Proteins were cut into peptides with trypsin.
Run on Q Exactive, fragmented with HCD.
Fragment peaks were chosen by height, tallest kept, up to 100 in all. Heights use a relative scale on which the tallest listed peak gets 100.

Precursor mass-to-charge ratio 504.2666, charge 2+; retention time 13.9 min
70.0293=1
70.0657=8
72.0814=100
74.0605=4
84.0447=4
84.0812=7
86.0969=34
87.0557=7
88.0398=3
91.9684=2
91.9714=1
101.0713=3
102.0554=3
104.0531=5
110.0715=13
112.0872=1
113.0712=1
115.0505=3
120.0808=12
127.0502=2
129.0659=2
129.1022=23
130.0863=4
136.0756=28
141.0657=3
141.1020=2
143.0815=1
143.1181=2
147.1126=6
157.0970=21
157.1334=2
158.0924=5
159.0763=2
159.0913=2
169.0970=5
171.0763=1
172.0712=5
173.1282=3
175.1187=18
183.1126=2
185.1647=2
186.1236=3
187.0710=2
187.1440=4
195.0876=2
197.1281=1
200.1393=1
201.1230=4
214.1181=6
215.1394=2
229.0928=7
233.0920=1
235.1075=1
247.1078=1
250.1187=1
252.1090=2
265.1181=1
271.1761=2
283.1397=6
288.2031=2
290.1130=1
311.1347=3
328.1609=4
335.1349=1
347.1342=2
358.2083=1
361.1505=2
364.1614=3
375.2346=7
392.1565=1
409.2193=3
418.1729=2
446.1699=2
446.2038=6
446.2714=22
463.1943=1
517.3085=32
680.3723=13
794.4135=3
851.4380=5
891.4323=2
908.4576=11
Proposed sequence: VGGNYAASLR
Confidence: 99%
PTMs: none | Molecular formula: C43H70N14O14 | Error: -0.9 ppm | Intensity explained: 73% | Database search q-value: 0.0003 | Neutral mass: 1006.519 Da | Residues whose order the peaks leave open: none
Peaks accounted for:
imm V 72.0814
imm L/I 86.0969
imm N 87.0557
imm R-NH3 112.0872
internal-GG 115.0505
a2 129.1022
imm Y 136.0756
internal-AS-H2O 141.0657
internal-AA 143.0815
b2 157.0970
y1-NH3 158.0924
internal-AS 159.0763
internal-GN 172.0712
internal-SL-CO 173.1282
y1 175.1187
internal-SL-H2O 183.1126
a3 186.1236
internal-SL 201.1230
b3 214.1181
internal-GGN 229.0928
internal-YA 235.1075
y2-NH3 271.1761
y2 288.2031
b4-NH3 311.1347
b4 328.1609
internal-GNY 335.1349
y3-NH3 358.2083
y3 375.2346
internal-GGNY 392.1565
y4 446.2714
y5 517.3085
y6 680.3723
y7 794.4135
y8 851.4380
y9-NH3 891.4323
y9 908.4576